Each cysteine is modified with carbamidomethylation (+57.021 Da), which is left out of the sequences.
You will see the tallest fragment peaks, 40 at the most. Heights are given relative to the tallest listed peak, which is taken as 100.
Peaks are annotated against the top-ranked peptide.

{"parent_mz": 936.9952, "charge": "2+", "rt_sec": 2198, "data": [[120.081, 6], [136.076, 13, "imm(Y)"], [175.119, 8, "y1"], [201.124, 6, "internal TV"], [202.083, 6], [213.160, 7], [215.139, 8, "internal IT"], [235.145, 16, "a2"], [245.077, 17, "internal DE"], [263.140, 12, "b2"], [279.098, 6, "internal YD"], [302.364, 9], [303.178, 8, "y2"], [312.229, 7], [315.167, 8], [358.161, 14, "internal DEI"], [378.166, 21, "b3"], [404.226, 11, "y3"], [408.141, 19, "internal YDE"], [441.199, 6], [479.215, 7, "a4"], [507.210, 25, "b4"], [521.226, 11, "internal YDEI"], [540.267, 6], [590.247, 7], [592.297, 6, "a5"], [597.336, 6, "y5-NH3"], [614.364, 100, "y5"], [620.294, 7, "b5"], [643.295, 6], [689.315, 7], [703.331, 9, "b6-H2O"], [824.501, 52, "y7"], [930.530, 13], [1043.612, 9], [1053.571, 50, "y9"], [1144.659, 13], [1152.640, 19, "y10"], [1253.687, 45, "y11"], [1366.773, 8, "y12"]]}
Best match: VYDEITVDNPIPLTQR - 0.99
PTMs: none | Theoretical neutral mass: 1871.9629 Da | Explained intensity: 82% | Cleavages seen: 11 of 15 | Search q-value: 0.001 | Observed mass: 1871.976 Da | Order taken from the database: V1-Y2, D8-N9, P10-I11, P12-L13

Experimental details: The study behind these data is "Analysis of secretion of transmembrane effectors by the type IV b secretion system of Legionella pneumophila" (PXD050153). Source organism: Legionella pneumophila. enzyme=trypsin. Spectra were recorded on Q Exactive using HCD fragmentation.